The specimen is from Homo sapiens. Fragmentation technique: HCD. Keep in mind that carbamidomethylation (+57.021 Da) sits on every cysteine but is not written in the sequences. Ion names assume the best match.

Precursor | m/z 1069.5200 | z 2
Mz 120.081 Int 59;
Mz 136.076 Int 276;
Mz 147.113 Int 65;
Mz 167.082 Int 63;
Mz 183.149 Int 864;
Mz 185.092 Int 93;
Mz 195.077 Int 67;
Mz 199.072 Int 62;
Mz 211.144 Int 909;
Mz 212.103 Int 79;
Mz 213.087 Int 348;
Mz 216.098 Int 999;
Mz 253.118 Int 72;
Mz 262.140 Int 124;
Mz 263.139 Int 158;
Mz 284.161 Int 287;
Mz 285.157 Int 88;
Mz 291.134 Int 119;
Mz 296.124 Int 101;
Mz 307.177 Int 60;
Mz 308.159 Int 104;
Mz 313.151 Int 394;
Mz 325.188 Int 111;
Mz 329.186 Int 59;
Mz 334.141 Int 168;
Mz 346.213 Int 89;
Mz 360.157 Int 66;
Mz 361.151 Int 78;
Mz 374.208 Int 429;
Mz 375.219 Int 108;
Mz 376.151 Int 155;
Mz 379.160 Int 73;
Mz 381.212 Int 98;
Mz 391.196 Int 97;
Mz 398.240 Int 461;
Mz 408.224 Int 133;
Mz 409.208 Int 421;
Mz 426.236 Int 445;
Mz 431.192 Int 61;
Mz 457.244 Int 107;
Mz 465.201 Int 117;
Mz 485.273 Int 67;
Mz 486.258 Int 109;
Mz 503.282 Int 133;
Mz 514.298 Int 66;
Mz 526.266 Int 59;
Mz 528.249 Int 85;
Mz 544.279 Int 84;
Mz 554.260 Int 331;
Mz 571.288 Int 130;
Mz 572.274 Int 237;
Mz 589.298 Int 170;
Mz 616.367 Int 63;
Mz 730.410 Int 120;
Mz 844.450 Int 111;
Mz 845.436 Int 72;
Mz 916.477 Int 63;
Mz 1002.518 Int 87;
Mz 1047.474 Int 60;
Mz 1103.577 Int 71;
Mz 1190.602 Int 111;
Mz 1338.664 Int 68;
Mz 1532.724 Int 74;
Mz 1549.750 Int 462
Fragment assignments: 147.113 y1, 262.140 y2, 503.282 y4, 616.367 y5, 730.410 y6, 844.450 y7, 1002.518 y9, 1103.577 y10, 1190.602 y11, 1549.750 y14, 216.098 b2, 313.151 b3, 426.236 b4, 589.298 b5, 485.273 y4-H2O, 486.258 y4-NH3, 1532.724 y14-NH3, 199.072 b2-NH3, 296.124 b3-NH3, 408.224 b4-H2O, 409.208 b4-NH3, 571.288 b5-H2O, 572.274 b5-NH3, 285.157 a3, 398.240 a4, 183.149 int. PL-CO, 185.092 int. PD-CO, 211.144 int. PL, 212.103 int. NP, 213.087 int. PD, 325.188 int. NPL, 360.157 int. PDF, 374.208 int. PLY, 376.151 int. YPD, 120.081 imm. F, 136.076 imm. Y
Rank 1: TNPLYPDFSTSANNIQIDK - high
Modifications: none
Theoretical neutral mass: 2137.0328 Da
Precursor mass error: -3.4 ppm
Matched intensity: 75%
From protein: N-acetylgalactosamine kinase (GALK2, Q01415)
Species: Homo sapiens
Measured neutral mass: 2137.025 Da
Residues whose order the peaks leave open: T1-N2, P6-F8, S11-A12, Q16-I17